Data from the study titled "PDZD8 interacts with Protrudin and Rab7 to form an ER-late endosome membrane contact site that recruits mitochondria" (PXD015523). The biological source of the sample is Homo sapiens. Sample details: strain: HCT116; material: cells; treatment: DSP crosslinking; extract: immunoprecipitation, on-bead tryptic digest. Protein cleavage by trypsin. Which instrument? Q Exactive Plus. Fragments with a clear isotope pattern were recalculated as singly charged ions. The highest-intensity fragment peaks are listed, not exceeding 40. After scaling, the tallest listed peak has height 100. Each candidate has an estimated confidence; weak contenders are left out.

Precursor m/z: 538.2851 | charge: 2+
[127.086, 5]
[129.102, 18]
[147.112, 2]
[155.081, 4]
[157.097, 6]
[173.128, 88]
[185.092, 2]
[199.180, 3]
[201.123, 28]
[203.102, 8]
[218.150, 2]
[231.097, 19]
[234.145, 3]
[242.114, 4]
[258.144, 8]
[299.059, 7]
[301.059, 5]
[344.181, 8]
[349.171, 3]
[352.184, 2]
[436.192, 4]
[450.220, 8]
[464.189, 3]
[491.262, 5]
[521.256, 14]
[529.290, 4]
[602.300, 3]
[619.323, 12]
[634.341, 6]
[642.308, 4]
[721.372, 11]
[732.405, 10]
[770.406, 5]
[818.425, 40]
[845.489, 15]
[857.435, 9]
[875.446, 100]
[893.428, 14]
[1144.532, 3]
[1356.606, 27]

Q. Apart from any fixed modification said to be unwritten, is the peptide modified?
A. No.

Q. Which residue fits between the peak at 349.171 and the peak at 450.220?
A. The separation is 101.049, consistent with threonine (T) at residue mass 101.048.

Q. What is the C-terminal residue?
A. Serine (S).

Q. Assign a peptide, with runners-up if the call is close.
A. {"SLGPSLATDKS": "very high"}

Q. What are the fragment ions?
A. y2 (234.145), y3 (349.171), y4 (450.220), y5 (521.256), y6 (634.341), y7 (721.372), y8 (818.425), y9 (875.446), b2 (201.123), b3 (258.144), y7-18^2 (352.184), y9-18 (857.435), a2 (173.128), internal GP-28 (127.086), internal GP (155.081), internal PS-28 (157.097), internal PS (185.092), internal GPS (242.114)

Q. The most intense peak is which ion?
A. m/z 875.446 is labelled y9, which refers to the last 9 residues (GPSLATDKS), charge 1+.

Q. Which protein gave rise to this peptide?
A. Thioredoxin-related transmembrane protein 1 (TMX1, Q9H3N1), residues 270 to 280.